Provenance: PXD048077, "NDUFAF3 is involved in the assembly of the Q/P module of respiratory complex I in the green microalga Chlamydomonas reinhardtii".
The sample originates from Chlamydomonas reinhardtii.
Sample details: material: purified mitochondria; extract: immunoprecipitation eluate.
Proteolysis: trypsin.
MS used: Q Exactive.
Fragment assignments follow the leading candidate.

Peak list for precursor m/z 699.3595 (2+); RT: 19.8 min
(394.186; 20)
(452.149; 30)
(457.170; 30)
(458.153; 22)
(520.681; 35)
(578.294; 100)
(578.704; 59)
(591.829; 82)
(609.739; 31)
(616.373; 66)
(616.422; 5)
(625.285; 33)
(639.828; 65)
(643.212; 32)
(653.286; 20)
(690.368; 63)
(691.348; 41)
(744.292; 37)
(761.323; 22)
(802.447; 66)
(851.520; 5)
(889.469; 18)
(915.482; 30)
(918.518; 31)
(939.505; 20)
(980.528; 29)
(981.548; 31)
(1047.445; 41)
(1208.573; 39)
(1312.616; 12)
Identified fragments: 616.373: y5; 802.447: y7; 939.505: y8; 578.294: y10++; 653.286: b6
Possible identities:
1. LEDTHGELNLTR 90%
Modified residues: none; Monoisotopic mass: 1396.6947 Da; Precursor error: +7.0 ppm; Explained intensity: 24%; Backbone bonds with an ion: 5 of 11; Order taken from the database: L1-E2, D3-T4, L8-R12